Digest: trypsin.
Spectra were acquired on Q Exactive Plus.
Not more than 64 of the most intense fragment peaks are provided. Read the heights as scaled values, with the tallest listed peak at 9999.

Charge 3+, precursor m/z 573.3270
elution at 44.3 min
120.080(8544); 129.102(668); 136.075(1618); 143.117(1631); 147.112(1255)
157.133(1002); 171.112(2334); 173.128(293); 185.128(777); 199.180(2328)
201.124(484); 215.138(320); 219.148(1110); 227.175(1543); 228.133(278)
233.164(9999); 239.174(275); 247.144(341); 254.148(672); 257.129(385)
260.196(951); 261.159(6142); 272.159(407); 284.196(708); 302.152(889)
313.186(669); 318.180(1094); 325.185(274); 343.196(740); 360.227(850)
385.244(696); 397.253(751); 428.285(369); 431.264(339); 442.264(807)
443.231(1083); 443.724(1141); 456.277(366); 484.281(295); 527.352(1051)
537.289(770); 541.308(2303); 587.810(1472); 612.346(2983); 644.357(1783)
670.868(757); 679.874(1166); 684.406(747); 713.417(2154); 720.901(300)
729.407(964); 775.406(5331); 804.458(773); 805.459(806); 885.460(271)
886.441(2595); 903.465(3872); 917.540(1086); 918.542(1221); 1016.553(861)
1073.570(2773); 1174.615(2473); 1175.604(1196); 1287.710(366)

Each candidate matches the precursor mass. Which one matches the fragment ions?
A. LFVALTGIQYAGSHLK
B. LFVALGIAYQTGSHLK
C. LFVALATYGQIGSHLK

LFVALTGIQYAGSHLK, choice A. b and y ions that find a matching peak: 20 for A, 14 for B and 14 for C.

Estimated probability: 99%
Identified fragments: 147.112 is y1 | 260.196 is y2 | 397.253 is y3 | 484.281 is y4 | 541.308 is y5 | 612.346 is y6 | 775.406 is y7 | 903.465 is y8 | 1016.553 is y9 | 1073.570 is y10 | 537.289 is y10 2+ | 1174.615 is y11 | 587.810 is y11 2+ | 1287.710 is y12 | 644.357 is y12 2+ | 679.874 is y13 2+ | 729.407 is y14 2+ | 261.159 is b2 | 360.227 is b3 | 431.264 is b4 | 129.102 is y1-H2O | 885.460 is y8-H2O | 886.441 is y8-NH3 | 443.231 is y8-H2O 2+ | 443.724 is y8-NH3 2+ | 670.868 is y13-H2O 2+ | 684.406 is b7-H2O | 233.164 is a2 | 143.117 is int. VA-CO | 157.133 is int. AL-CO | 171.112 is int. VA | 185.128 is int. AL | 215.138 is int. LT | 219.148 is int. FV-CO | 247.144 is int. FV | 254.148 is int. LTG-H2O | 272.159 is int. LTG | 284.196 is int. VAL | 318.180 is int. FVA | 343.196 is int. ALTG | 385.244 is int. VALT | 120.080 is imm. F | 136.075 is imm. Y